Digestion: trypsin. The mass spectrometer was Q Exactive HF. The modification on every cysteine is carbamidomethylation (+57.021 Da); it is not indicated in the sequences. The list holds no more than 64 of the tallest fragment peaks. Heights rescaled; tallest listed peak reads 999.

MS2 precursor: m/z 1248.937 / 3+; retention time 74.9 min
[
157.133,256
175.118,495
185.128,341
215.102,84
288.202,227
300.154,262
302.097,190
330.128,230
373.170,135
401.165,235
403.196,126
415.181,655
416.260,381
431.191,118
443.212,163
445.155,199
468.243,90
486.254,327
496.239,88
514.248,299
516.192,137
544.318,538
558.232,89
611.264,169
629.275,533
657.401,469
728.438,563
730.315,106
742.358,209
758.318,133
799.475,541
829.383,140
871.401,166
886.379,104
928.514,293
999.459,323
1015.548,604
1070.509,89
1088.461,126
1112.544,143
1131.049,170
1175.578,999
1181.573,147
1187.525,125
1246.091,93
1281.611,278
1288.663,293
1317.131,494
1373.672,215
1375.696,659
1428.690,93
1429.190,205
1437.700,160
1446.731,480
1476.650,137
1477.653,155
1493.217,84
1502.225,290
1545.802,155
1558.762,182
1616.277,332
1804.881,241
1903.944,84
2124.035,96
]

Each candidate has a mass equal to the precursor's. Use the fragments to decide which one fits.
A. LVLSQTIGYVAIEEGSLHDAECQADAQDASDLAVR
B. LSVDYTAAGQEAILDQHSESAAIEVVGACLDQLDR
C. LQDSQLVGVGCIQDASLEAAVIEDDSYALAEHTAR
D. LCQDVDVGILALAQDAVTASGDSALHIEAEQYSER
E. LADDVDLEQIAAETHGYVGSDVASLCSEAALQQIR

E = LADDVDLEQIAAETHGYVGSDVASLCSEAALQQIR. For the b and y ions, the match counts are 1 for A, 2 for B, 2 for C, 1 for D and 36 for E.

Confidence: high
Assigned peaks:
1175.578: y10
1375.696: y12
415.181: b4
1015.548: y9
728.438: y6
799.475: y7
544.318: y4
629.275: b6
175.118: y1
1317.131: y25++
1446.731: y13
657.401: y5
416.260: y3
185.128: b2
1616.277: y30++
486.254: a5
999.459: b9
514.248: b5
928.514: y8
1288.663: y11
1502.225: y28++
1281.611: y24++
300.154: b3
157.133: a2
1804.881: y17
401.165: int ADDV
330.128: int DDV
288.202: y2
1373.672: y26++
742.358: b7
1429.190: y27-NH3++
445.155: int DDVD
302.097: int ADD
1558.762: y29++
1131.049: y21++
611.264: b6-H2O
871.401: b8
443.212: int DVDL
1437.700: y27++
1545.802: y14
1181.573: y22++
1112.544: b10
373.170: int AAET
2124.035: y20
1428.690: y27-H2O++
1246.091: y23++
496.239: b5-H2O
215.102: int DV
1903.944: y18
1493.217: y28-H2O++